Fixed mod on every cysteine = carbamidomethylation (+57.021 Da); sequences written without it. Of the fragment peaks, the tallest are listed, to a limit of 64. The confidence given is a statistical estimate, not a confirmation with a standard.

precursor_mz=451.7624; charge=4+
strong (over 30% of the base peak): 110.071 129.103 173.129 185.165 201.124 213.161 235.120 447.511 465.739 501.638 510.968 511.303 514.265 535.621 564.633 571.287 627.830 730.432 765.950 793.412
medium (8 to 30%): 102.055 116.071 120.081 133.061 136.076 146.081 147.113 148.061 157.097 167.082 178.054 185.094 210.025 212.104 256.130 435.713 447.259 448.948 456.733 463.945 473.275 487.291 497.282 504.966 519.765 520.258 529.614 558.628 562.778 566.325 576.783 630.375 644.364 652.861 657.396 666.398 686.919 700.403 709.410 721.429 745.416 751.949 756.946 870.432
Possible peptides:
#1 AGAHLQGGAKRVIISAPSA, probability 0.60
Precursor neutral mass: 1803.020 Da
What each peak is: 110.071 immonium H | 256.130 y_3-H2O | 447.259 precursor-H2O(4+) | 447.511 precursor-NH3(4+) | 487.291 b_15(3+) | 510.968 b_16(3+) | 511.303 b_16(3+) iso1 | 630.375 b_13(2+) | 686.919 b_14(2+) | 721.429 b_15-H2O(2+) | 730.432 b_15(2+) | 756.946 b_16-H2O(2+) | 765.950 b_16(2+)

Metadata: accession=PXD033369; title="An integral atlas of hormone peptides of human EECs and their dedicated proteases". Species: Homo sapiens. The sample: genotype: wild type. Keep in mind that nobody digested this sample with a protease before measuring it. Mass spectrometer used: Orbitrap Exploris 480.